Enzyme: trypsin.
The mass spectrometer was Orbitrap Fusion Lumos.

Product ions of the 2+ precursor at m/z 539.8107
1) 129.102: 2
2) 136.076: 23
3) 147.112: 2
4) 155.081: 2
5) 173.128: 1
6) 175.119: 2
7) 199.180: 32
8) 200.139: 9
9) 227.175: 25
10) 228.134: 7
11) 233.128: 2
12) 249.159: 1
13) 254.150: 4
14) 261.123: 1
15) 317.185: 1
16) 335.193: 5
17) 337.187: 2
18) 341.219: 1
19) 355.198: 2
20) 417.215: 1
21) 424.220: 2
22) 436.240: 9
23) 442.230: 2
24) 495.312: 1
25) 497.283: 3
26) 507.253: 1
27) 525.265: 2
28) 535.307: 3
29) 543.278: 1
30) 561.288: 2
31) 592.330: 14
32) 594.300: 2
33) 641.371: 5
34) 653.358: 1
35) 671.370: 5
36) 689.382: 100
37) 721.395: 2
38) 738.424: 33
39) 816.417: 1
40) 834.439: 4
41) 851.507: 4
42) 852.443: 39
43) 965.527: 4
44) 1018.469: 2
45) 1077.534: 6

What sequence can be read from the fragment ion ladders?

Converting the precursor at m/z 539.8107 (2+) to neutral mass gives 1077.607 Da.

Series: y; read from: C-terminus; start: water plus a proton (19.018):
y1 147.112: +128.094 = K
y3 335.193: +188.081 = possibly G + M, or S + T
y4 436.240: +101.047 = T
y5 535.307: +99.067 = V
y6 592.330: +57.023 = G
y7 689.382: +97.052 = P
y8 852.443: +163.061 = Y
y9 965.527: +113.084 = L/I
MH+ exceeds the last y ion by 113.09, corresponding to L/I

Reading, N- to C-terminus: LLYPGVT<188.081>K (unresolved stretches are given as masses). Each L may be isoleucine.

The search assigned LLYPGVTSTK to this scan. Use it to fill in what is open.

188.081 Da is ST, whose residues add up to 188.080.
The whole peptide comes to 1077.607 Da, against 1077.607 measured.

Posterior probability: 99%
Matched peaks:
- 129.102: y1-H2O+
- 136.076: imm. Y
- 147.112: y1+
- 155.081: int PG
- 199.180: a2+
- 227.175: b2+
- 233.128: int YP-CO
- 254.150: int PGV
- 261.123: int YP
- 317.185: y3-H2O+
- 335.193: y3+
- 355.198: int PGVT
- 417.215: int YPGV
- 436.240: y4+
- 442.230: int PGVTS
- 535.307: y5+
- 543.278: int PGVTST
- 592.330: y6+
- 671.370: y7-H2O+
- 689.382: y7+
- 834.439: y8-H2O+
- 852.443: y8+
- 965.527: y9+
Looks chimeric with: NIIPPQQLR [z=2] - y1+ 175.119, b2+ 228.134, b3+ 341.219, y5+ 641.371, y6+ 738.424, y7+ 851.507